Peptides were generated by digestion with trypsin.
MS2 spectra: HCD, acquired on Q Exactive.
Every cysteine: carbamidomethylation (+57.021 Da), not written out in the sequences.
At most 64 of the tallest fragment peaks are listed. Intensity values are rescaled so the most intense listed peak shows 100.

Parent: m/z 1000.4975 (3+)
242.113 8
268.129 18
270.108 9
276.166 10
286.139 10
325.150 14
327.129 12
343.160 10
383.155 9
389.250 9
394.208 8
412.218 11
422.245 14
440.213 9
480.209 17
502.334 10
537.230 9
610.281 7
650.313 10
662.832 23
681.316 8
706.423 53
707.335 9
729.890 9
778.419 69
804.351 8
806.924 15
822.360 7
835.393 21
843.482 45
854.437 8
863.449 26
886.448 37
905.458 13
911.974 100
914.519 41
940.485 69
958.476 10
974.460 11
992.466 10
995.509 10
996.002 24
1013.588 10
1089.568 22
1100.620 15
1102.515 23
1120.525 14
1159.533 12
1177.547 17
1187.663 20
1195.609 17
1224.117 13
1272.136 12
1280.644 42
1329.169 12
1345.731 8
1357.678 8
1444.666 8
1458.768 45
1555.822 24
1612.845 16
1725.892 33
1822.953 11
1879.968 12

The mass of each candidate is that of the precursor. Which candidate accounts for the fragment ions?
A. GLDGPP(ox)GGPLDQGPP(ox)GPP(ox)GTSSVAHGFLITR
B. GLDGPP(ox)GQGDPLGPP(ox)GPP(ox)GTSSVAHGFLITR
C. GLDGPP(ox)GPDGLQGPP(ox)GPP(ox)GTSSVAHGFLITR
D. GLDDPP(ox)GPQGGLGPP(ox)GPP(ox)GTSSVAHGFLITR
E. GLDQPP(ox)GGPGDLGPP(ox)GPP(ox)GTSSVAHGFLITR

Answer: C, GLDGPP(ox)GPDGLQGPP(ox)GPP(ox)GTSSVAHGFLITR. b and y ions that find a matching peak: 36 for A, 35 for B, 38 for C, 28 for D and 30 for E.

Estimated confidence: probable, 90%
Labelled peaks:
268.129	b3-H2O
270.108	int. DGP
276.166	y2
286.139	b3
325.150	b4-H2O
327.129	int. GPDG
343.160	b4
383.155	int. DGPP(ox)
389.250	y3
412.218	a5
422.245	y7++
440.213	b5
480.209	int. PP(ox)GPD
502.334	y4
537.230	int. PP(ox)GPDG
610.281	b7
706.423	y6
707.335	b8
729.890	y14++
778.419	y15++
804.351	b9-H2O
806.924	y16++
822.360	b9
843.482	y7
854.437	y17-H2O++
863.449	y17++
905.458	y28+++
911.974	y18++
914.519	y8
940.485	y19++
974.460	b11-H2O
992.466	b11
995.509	y20-H2O++
996.002	y20-NH3++
1013.588	y9
1089.568	y22++
1100.620	y10
1102.515	b12-H2O
1120.525	b12
1159.533	b13-H2O
1177.547	b13
1195.609	y24++
1224.117	y25++
1272.136	y26-NH3++
1280.644	y26++
1329.169	y27++
1345.731	y13
1357.678	y28++
1444.666	b16
1458.768	y14
1555.822	y15
1612.845	y16
1725.892	y17
1822.953	y18
1879.968	y19